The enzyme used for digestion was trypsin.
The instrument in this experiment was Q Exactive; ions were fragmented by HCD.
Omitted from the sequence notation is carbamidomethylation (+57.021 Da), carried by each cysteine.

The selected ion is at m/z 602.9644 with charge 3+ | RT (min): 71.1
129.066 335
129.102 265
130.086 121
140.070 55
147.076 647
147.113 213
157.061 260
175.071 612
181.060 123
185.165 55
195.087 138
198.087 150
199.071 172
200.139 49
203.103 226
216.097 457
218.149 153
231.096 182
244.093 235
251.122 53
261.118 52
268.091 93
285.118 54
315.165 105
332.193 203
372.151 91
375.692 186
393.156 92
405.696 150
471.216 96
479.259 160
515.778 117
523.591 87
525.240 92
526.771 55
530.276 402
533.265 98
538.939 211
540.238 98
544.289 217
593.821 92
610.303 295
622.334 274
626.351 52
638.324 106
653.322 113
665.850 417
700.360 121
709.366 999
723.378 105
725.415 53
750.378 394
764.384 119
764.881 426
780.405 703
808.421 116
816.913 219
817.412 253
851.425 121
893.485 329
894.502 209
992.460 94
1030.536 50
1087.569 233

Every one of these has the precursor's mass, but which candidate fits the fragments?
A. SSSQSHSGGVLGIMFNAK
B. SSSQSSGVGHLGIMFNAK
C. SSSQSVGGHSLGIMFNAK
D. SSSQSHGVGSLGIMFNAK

Candidate B, SSSQSSGVGHLGIMFNAK.

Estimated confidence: 0.99
What each peak is: 709.366 [y14^2], 780.405 [y7], 147.076 [a2], 175.071 [b2], 216.097 [int SQ], 764.881 [y15-NH3^2], 665.850 [y13^2], 893.485 [y8], 610.303 [y5], 622.334 [y12^2], 129.102 [y1-H2O], 157.061 [b2-H2O], 817.412 [y16^2 iso1], 244.093 [b3-H2O], 1087.569 [y10], 816.913 [y16^2], 544.289 [y10^2], 147.113 [y1], 332.193 [y3], 479.259 [y4], 218.149 [y2], 198.087 [int SQ-H2O], 195.087 [int GH], 700.360 [y14-H2O^2], 130.086 [y1-NH3], 851.425 [y17-H2O^2], 764.384 [y15-H2O^2], 515.778 [y9^2], 315.165 [y3-NH3], 723.378 [y6], 393.156 [int MFN], 593.821 [y11^2], 372.151 [b4-H2O], 200.139 [y2-H2O]